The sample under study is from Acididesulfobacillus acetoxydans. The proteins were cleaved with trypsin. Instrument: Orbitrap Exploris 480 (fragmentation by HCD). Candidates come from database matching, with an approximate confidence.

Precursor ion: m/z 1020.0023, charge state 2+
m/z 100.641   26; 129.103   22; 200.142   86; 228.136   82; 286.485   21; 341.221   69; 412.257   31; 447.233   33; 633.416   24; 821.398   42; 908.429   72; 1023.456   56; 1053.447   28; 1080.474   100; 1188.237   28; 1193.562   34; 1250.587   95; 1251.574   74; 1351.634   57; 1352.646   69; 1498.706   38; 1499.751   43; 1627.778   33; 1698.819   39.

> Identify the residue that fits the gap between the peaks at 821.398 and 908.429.
The residue matching the gap of 87.031 is serine (S), residue mass 87.032.

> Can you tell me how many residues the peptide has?
A total of 19 residues.

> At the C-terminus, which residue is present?
R, arginine.

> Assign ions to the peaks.
y4 447.233
y7 821.398
y8 908.429
y9 1023.456
y10 1080.474
y11 1193.562
y12 1250.587
y13 1351.634
y14 1498.706
b2 228.136
b3 341.221
b4 412.257
a2 200.142
y13 13C 1352.646

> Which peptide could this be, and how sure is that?
NIIAEFTGLGDSPNYSQGR (99%)